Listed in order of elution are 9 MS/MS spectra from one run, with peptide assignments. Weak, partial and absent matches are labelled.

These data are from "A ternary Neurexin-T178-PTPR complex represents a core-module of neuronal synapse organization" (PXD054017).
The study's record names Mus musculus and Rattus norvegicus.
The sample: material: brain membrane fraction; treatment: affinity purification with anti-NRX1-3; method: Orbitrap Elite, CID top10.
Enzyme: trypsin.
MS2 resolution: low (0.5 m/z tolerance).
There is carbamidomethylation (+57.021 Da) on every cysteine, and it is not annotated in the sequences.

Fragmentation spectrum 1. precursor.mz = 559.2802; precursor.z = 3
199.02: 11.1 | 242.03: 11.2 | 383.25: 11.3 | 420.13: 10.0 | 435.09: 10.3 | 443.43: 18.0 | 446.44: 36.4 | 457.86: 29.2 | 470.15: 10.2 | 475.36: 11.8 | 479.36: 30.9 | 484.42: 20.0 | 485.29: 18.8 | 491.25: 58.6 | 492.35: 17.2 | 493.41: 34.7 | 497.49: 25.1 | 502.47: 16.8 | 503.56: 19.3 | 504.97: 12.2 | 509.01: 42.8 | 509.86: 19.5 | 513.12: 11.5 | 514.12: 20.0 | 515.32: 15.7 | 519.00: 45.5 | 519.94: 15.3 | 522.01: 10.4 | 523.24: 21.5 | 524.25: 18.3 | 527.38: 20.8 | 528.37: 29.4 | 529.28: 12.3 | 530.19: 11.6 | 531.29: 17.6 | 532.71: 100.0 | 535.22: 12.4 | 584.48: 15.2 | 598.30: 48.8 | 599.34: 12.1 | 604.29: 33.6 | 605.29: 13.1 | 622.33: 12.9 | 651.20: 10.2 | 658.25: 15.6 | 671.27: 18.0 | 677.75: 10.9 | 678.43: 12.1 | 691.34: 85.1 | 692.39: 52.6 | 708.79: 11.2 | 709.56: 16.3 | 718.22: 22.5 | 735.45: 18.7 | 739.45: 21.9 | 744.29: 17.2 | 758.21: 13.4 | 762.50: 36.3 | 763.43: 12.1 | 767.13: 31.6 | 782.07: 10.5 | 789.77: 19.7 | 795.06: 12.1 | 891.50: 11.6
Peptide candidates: unassigned
Observed mass: 1674.819 Da

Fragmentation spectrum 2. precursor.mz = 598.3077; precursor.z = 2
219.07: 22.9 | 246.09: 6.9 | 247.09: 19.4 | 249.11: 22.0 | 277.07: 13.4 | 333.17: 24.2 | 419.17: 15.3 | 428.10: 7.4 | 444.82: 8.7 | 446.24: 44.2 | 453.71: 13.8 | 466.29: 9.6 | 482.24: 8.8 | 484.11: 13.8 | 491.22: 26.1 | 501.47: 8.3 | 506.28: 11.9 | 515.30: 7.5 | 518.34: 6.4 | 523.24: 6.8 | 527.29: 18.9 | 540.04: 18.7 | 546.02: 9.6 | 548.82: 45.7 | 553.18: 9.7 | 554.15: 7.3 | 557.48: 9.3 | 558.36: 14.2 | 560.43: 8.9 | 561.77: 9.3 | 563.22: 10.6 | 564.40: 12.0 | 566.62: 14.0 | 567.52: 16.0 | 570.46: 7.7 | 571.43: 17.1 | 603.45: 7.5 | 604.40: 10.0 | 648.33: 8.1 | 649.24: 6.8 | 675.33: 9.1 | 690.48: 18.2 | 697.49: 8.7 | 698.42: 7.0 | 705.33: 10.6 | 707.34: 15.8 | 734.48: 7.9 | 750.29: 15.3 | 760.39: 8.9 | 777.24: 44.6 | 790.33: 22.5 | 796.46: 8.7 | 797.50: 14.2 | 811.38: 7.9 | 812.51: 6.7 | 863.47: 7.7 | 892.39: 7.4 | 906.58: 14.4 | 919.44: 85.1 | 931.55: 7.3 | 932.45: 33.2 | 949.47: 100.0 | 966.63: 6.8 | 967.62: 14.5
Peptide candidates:
- VFGDSSR(cit)LSAR, probability 90%
Mods: citrullination on R7; Observed mass: 1194.601 Da
Identified fragments: {"949.47": "y(9)", "548.82": "y(10)++", "777.24": "y(7)", "446.24": "y(4)", "932.45": "b(9)-H2O or y(9)-NH3", "333.17": "y(3)", "219.07": "a(2)", "247.09": "b(2)", "690.48": "y(6)", "419.17": "b(4)", "750.29": "b(7)", "506.28": "b(5)", "760.39": "y(7)-NH3", "863.47": "b(8)", "603.45": "y(5)", "892.39": "y(8)", "931.55": "y(9)-H2O", "246.09": "y(2)"}

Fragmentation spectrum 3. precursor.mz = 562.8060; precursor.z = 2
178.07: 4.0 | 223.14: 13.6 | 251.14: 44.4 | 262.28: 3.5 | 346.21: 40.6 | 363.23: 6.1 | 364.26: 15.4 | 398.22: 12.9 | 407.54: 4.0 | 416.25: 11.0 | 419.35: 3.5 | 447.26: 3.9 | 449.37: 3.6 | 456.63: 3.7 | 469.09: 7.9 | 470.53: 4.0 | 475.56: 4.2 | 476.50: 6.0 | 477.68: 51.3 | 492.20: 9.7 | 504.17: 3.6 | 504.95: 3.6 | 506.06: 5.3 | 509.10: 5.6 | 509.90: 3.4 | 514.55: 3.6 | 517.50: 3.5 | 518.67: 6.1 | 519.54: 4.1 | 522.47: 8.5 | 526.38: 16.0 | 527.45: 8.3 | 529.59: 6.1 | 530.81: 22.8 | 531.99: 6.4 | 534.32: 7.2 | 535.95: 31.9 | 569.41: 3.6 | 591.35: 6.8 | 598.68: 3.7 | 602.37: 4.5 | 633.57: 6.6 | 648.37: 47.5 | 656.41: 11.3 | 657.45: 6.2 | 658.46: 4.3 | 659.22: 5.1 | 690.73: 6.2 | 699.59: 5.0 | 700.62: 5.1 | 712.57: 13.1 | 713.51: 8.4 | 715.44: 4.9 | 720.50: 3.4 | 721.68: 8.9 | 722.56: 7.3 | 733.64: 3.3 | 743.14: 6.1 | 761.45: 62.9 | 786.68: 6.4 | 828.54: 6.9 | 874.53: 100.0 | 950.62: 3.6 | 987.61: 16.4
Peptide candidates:
- HLIIGVSS(fo)DR, probability 75%
- HLIIGVS(fo)SDR, probability 10%
The fragments leave the site open.
Observed mass: 1123.597 Da
Identified fragments (top candidate): {"874.53": "y(8)", "761.45": "y(7)", "648.37": "y(6)", "251.14": "b(2)", "346.21": "b(3)-H2O", "987.61": "y(9)", "364.26": "b(3)", "223.14": "a(2)", "492.20": "y(4)", "534.32": "b(5)", "591.35": "y(5)", "633.57": "b(6)", "950.62": "b(9)", "449.37": "a(4)", "720.50": "b(7)"}

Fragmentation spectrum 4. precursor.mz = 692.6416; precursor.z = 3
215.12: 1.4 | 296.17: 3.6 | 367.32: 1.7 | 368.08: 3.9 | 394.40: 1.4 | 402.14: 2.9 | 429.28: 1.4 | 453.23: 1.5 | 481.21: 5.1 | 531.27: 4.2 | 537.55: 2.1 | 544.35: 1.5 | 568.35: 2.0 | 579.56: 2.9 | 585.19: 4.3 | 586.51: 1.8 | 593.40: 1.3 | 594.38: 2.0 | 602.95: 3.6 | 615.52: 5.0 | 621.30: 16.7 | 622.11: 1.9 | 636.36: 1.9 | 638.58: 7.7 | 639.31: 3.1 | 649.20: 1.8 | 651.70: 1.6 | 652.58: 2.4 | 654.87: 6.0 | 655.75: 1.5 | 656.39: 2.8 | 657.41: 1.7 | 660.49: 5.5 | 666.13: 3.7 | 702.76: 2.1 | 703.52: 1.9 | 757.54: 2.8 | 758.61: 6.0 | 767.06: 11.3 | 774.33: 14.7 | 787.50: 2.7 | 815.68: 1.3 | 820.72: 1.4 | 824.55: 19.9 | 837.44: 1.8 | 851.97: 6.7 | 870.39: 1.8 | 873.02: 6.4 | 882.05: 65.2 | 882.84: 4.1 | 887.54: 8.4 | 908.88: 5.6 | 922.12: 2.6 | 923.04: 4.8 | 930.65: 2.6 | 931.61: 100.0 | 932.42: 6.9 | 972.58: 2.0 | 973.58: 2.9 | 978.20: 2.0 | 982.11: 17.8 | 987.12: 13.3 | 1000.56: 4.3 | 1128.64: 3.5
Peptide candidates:
- LTVDDQQAMTGQ(deam)MAGDHTR, probability 40%
- LTVDDQQ(deam)AMTGQMAGDHTR, probability 40%
- LTVDDQ(deam)QAMTGQMAGDHTR, probability 10%
The fragments leave the site open.
Observed mass: 2074.903 Da
Identified fragments (top candidate): {"931.61": "y(17)++", "882.05": "y(16)++", "824.55": "y(15)++", "982.11": "y(18)++", "621.30": "y(17)+++", "767.06": "y(14)++", "585.19": "y(5)", "296.17": "b(3)-H2O", "656.39": "y(6)", "787.50": "y(7)", "702.76": "y(13)++"}

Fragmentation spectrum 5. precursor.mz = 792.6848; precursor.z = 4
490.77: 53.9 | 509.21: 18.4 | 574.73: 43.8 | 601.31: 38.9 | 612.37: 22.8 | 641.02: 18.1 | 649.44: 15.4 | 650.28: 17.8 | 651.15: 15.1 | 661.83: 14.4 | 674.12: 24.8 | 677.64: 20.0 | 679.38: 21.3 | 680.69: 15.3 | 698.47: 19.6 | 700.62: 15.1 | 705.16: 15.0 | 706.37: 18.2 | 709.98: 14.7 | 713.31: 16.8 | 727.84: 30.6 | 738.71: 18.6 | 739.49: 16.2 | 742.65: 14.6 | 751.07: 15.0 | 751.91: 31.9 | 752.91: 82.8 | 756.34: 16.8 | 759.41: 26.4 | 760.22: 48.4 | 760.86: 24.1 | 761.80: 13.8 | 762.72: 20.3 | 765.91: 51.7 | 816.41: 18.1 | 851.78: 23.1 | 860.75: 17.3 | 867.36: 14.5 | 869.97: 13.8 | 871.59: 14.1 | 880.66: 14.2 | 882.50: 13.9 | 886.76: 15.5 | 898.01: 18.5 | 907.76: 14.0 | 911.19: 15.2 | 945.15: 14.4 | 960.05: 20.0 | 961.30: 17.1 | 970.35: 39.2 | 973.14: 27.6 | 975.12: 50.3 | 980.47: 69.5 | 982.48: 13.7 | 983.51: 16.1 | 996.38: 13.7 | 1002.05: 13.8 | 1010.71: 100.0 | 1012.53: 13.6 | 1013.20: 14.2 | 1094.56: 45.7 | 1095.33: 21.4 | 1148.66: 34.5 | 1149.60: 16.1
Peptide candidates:
- KILAAQAQLSAQGGAQPSVEAPAPPRPTATQL, probability 90%
Mods: none; Observed mass: 3166.710 Da; Specificity: one end was not made by the enzyme
Identified fragments: {"1010.71": "b(21)++", "980.47": "y(9)", "490.77": "y(9)++", "975.12": "b(20)++", "1094.56": "b(23)++", "574.73": "y(11)++", "970.35": "b(30)+++", "1148.66": "y(11)", "973.14": "y(20)++", "612.37": "b(12)++ or y(6)-H2O", "679.38": "b(7)-NH3", "816.41": "y(16)++", "641.02": "b(13)++", "1149.60": "y(11) isotope", "880.66": "y(17)++"}

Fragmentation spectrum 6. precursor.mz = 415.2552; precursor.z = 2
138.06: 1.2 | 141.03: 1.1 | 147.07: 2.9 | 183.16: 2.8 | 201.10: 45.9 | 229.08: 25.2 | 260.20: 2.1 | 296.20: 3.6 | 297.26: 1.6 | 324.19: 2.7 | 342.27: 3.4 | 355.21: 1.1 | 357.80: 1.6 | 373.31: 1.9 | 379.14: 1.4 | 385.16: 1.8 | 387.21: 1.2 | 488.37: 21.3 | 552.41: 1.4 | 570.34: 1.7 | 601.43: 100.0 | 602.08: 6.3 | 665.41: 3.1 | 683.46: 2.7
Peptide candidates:
- DLLDIIK, probability 60%
- EVLLDIK, probability 10%
- EVIDLLK, probability 10%
- T(fo)VLDILK, probability 5%
- another sequence or form, probability 15%
Observed mass: 828.496 Da
Identified fragments (top candidate): {"601.43": "y(5)", "201.10": "a(2)", "229.08": "b(2)", "488.37": "y(4)", "342.27": "b(3)", "665.41": "b(6)-H2O", "147.07": "y(1)", "324.19": "b(3)-H2O", "683.46": "b(6)", "260.20": "y(2)", "373.31": "y(3)", "570.34": "b(5)"}

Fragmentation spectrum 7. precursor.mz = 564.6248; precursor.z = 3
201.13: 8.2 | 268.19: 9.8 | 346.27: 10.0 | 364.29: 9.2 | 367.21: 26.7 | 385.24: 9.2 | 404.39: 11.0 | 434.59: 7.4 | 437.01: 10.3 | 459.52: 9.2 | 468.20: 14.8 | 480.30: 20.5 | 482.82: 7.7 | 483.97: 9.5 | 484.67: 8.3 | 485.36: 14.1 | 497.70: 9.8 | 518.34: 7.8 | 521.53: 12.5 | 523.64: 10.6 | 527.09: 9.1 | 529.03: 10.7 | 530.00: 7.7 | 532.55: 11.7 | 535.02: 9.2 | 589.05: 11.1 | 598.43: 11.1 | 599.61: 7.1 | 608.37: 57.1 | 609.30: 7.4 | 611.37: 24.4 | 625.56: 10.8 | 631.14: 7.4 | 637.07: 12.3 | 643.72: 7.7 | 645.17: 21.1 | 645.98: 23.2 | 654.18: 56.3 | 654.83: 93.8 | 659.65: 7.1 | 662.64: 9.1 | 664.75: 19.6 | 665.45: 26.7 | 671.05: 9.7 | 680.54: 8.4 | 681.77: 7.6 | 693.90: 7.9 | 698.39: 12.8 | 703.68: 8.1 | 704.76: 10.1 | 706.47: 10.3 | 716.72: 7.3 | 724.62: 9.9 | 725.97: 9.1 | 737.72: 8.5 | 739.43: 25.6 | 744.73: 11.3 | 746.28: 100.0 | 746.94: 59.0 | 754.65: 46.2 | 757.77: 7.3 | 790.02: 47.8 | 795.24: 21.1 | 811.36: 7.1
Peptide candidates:
- ALTVPELTQQMFDAK, probability 90%
Mods: none; Observed mass: 1690.853 Da
Identified fragments: {"654.18": "y(11)++", "754.65": "y(13)++", "367.21": "b(4)-H2O", "739.43": "y(6)", "611.37": "y(5) or b(6)", "480.30": "y(4)", "724.62": "b(7)", "268.19": "b(3)-H2O", "385.24": "b(4)", "680.54": "b(12)++", "201.13": "y(2)-NH3", "434.59": "y(7)++", "811.36": "y(14)++"}

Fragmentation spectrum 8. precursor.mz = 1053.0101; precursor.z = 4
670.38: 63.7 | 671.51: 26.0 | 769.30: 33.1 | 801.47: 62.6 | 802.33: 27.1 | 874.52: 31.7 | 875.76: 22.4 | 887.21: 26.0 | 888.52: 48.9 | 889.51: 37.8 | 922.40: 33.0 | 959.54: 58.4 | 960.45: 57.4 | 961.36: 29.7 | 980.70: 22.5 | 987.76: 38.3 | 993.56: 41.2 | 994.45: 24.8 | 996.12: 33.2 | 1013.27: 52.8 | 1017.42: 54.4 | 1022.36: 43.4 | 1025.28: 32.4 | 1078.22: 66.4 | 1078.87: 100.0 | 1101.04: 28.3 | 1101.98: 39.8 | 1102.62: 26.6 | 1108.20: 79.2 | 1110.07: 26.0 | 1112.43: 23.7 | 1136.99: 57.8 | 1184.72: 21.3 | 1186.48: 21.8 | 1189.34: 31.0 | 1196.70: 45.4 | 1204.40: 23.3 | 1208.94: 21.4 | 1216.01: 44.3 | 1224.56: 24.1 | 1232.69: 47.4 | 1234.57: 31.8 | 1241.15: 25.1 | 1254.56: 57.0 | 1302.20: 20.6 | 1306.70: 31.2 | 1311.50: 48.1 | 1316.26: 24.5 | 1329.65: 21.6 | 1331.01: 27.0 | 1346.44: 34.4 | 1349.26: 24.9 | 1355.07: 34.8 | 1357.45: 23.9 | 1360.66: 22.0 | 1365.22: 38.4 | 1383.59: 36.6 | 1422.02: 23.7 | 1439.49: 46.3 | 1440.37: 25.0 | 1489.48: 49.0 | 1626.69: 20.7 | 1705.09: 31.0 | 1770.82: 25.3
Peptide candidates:
- Q(deam)FLLDSGYFSDNILCHFCASMISGLVTTAASMPVDIVK, probability 30%
- QFLLDSGYFSDNILCHFCASMISGLVTTAASMPVDIVK as its M+1 isotope, probability 30%
- QFLLDSGYFSDN(deam)ILCHFCASMISGLVTTAASMPVDIVK, probability 25%
- another sequence or form, probability 15%
Observed mass: 4208.011 Da
Identified fragments (top candidate): {"670.38": "y(6)", "801.47": "y(7)", "959.54": "y(9)", "1254.56": "b(21)++", "1489.48": "b(26)++", "888.52": "y(8)", "1232.69": "y(12)", "1439.49": "b(25)++", "1383.59": "b(24)++", "1355.07": "b(23)++ or y(25)++", "996.12": "y(20)++", "1189.34": "b(20)++", "1705.09": "b(31)++", "802.33": "y(7) isotope", "671.51": "y(6) isotope", "1110.07": "b(18)++", "1360.66": "a(12) or y(37)+++", "1302.20": "b(22)-H2O++"}

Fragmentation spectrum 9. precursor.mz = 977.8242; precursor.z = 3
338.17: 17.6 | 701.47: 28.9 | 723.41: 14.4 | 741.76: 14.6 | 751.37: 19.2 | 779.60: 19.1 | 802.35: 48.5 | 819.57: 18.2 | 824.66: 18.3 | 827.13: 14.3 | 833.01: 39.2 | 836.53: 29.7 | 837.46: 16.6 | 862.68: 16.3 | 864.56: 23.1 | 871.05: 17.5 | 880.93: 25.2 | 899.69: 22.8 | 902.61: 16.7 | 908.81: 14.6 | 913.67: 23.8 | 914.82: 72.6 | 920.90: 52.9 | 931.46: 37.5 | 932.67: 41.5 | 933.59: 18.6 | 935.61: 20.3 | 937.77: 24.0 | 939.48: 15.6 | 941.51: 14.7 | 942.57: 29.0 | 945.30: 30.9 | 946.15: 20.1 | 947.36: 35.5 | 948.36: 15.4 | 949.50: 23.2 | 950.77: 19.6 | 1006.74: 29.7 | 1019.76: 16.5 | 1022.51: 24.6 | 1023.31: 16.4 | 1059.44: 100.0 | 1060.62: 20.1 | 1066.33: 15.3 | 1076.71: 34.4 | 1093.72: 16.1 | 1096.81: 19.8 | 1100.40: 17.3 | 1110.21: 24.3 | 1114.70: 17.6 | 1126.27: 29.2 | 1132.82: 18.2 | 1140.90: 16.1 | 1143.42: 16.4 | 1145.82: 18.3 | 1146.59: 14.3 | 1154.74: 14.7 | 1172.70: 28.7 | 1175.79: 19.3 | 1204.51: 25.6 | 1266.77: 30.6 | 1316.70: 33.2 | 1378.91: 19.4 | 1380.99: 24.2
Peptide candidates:
- GIPVDVVVNIFINSFGSIQETTM(ox)DYR as its M+1 isotope, probability 98%
Mods: oxidation on M23; Observed mass: 2930.451 Da (M+1 peak)
Identified fragments: {"1059.44": "y(8)", "802.35": "y(6)", "833.01": "y(14)++", "931.46": "y(7)", "1076.71": "y(18)++", "1316.70": "y(11)", "1266.77": "b(12)", "1006.74": "b(10)", "836.53": "b(16)++", "1126.27": "y(19)++", "701.47": "y(5)", "1172.70": "y(9)", "1380.99": "b(13) or y(24)++", "1060.62": "y(8) isotope", "1378.91": "b(25)++", "1175.79": "y(20)++", "779.60": "b(8)", "338.17": "y(2)", "1019.76": "y(17)++"}